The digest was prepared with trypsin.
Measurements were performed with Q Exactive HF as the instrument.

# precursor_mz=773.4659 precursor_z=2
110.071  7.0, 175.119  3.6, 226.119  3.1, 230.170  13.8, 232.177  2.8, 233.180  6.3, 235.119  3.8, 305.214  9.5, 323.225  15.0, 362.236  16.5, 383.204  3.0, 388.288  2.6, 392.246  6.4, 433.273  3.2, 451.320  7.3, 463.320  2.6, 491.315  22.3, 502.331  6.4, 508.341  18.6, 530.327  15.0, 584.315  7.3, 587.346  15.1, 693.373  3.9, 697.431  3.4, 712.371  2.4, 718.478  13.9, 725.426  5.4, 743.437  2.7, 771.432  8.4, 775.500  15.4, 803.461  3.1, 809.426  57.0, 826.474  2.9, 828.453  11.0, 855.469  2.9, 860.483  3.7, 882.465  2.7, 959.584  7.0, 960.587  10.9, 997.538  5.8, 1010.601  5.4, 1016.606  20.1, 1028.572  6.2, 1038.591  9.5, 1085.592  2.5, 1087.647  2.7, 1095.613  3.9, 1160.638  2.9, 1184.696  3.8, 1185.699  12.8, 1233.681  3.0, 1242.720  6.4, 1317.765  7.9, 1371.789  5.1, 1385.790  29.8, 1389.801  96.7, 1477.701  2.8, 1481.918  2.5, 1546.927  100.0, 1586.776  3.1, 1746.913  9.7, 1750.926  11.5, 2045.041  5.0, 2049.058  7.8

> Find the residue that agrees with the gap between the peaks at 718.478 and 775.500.
The separation is 57.022, consistent with glycine (G) at residue mass 57.021.

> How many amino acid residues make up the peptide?
It has 11 residues.

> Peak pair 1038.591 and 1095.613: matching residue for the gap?
Subtraction gives 57.022, which matches the residue mass of glycine (G) (57.021).

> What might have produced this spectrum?
- (+304.21)-GPAGPSGPIGK(+304.21) | 99%

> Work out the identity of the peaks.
{"y2-NH3": 491.315, "y8": 1016.606, "y2": 508.341, "b1": 362.236, "y5": 775.500, "b4": 587.346, "b3": 530.327, "y4": 718.478, "b7": 828.453, "b9": 1038.591, "tag ion": 305.214, "b6": 771.432, "y1": 451.320, "y7": 959.584, "a3": 502.331, "a9": 1010.601, "b10": 1095.613, "y10": 1184.696, "int. PAG": 226.119, "y9": 1087.647, "a6": 743.437}